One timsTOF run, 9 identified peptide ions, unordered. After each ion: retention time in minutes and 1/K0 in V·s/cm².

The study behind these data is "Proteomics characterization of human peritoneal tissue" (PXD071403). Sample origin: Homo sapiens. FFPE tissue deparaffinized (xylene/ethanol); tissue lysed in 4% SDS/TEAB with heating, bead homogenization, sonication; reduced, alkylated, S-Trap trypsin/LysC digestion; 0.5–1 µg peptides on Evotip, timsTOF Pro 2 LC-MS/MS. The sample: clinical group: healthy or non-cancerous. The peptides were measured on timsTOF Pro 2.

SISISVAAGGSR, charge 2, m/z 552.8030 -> 1/K0 0.822, RT 14.6 min
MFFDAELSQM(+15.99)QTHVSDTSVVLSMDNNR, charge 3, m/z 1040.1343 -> 1/K0 1.009, RT 33.6 min
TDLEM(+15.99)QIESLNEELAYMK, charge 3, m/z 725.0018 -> 1/K0 0.917, RT 38.7 min
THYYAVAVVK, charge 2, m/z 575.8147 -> 1/K0 0.899, RT 11.3 min
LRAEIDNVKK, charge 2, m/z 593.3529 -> 1/K0 0.877, RT 6.3 min
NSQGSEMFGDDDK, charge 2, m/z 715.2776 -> 1/K0 0.923, RT 11.5 min
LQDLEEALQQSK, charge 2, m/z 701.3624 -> 1/K0 0.965, RT 22.5 min
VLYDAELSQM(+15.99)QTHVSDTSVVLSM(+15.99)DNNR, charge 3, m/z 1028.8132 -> 1/K0 1.038, RT 23.1 min
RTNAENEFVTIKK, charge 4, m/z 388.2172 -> 1/K0 0.702, RT 9.5 min